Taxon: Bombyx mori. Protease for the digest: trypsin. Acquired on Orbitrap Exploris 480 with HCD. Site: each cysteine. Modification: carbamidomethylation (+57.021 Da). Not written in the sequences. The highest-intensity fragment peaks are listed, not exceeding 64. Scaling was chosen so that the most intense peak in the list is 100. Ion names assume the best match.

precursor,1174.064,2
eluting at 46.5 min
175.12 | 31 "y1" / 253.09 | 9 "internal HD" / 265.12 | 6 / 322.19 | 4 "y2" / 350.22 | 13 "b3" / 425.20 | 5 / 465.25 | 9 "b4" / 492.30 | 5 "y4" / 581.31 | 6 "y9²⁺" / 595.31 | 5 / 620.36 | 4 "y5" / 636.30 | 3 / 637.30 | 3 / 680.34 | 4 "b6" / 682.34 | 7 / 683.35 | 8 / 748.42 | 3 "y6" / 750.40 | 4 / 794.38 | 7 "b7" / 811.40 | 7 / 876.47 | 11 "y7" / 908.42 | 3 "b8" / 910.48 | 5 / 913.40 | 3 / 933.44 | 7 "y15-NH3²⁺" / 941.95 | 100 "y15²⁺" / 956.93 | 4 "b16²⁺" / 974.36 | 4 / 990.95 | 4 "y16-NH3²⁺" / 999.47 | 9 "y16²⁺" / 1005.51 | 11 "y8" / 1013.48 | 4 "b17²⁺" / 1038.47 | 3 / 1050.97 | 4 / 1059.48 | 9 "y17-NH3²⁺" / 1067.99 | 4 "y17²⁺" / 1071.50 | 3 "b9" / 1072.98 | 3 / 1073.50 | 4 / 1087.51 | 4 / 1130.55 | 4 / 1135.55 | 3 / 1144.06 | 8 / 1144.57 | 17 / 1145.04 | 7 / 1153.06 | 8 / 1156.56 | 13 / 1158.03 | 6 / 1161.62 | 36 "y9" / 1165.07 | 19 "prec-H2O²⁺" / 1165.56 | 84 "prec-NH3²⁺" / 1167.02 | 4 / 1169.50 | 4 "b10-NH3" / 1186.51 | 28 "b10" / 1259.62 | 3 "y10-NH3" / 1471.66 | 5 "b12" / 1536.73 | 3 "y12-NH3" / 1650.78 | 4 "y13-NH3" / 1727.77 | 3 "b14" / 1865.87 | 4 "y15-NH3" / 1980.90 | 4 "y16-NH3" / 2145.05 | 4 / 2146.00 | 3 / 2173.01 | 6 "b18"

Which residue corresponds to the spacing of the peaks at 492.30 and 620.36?
The match is glutamine (Q): gap 128.06, residue mass 128.06.

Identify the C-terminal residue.
That is arginine (R).

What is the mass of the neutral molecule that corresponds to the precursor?
The neutral mass is 2346.113 Da, from (m/z − 1.00728) × 2.

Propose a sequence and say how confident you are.
VIHDSQNNYDREQQQGLFR (almost certain)

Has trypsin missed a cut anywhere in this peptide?
1 missed, following R11.